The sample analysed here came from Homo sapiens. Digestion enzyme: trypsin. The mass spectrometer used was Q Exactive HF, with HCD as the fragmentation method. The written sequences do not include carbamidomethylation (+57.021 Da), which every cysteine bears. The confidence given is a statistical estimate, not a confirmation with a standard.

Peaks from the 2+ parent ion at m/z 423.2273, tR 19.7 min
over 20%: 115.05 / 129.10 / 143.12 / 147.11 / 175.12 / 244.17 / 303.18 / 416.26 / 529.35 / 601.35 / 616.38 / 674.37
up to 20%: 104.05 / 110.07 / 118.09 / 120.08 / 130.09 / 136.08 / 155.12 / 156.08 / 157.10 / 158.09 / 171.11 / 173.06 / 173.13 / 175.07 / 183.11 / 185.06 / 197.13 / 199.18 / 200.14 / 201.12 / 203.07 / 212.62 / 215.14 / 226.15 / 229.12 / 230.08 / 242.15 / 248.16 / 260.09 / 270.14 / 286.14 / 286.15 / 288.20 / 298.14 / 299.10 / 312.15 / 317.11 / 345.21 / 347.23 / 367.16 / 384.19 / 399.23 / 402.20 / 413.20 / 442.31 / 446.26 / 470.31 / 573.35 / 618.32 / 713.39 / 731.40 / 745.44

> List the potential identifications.
GGDSILQR (prob. 0.99)

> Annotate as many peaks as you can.
b2+ 115.05
y1-NH3+ 158.09
y1+ 175.12
b3+ 230.08
internal GDS 260.09
y2-NH3+ 286.15
b4-H2O+ 299.10
y2+ 303.18
b4+ 317.11
y3-NH3+ 399.23
y3+ 416.26
y4+ 529.35
y5+ 616.38
y6-H2O+ 713.39
y6+ 731.40